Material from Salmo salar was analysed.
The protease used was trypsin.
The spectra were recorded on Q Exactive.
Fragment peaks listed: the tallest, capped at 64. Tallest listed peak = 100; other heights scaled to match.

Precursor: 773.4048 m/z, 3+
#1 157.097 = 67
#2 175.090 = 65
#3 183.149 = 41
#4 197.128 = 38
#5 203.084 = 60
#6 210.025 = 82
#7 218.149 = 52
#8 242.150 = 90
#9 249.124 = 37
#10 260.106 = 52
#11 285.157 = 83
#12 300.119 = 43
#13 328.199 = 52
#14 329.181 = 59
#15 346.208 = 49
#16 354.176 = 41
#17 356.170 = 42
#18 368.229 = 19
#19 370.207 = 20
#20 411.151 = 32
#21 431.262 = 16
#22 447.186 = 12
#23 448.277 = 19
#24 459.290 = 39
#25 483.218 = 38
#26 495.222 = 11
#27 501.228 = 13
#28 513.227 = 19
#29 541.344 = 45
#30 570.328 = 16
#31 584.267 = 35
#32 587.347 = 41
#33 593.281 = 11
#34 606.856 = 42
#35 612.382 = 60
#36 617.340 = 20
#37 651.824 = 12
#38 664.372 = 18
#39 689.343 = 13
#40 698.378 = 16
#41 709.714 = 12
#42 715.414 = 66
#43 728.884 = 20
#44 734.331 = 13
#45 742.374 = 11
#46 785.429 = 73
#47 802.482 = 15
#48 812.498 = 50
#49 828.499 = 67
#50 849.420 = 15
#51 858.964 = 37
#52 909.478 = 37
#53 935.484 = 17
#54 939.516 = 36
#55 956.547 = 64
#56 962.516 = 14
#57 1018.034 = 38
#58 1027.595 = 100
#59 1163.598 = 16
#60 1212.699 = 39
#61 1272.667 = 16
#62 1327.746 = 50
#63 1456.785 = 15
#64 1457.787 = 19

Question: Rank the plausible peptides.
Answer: (carb)-IQSETFLEDGKAQLQQIQAK
Estimated confidence: 0.85

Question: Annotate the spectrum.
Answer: b1 (157.10), y2 (218.15), internal QL (242.15), internal TF (249.12), b2 (285.16), y3-H2O (328.20), y3-NH3 (329.18), y3 (346.21), b3-H2O (354.18), internal QLQ (370.21), y4 (459.29), b4-H2O (483.22), b4 (501.23), y5-NH3 (570.33), b5-H2O (584.27), y5 (587.35), y11²⁺ (606.86), y12²⁺ (664.37), y6-NH3 (698.38), y6 (715.41), y13²⁺ (728.88), y14²⁺ (785.43), y7 (828.50), y15²⁺ (858.96), y16²⁺ (909.48), y8-NH3 (939.52), y8 (956.55), y9 (1027.60), y11 (1212.70), y12 (1327.75), y13 (1456.79), y13+i (1457.79)

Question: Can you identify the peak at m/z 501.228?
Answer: m/z 501.228 is labelled b4, which refers to the first 4 residues (IQSE), charge 1+.

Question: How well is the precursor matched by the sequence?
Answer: Against the calculated m/z of 773.4044, the error is +0.5 ppm.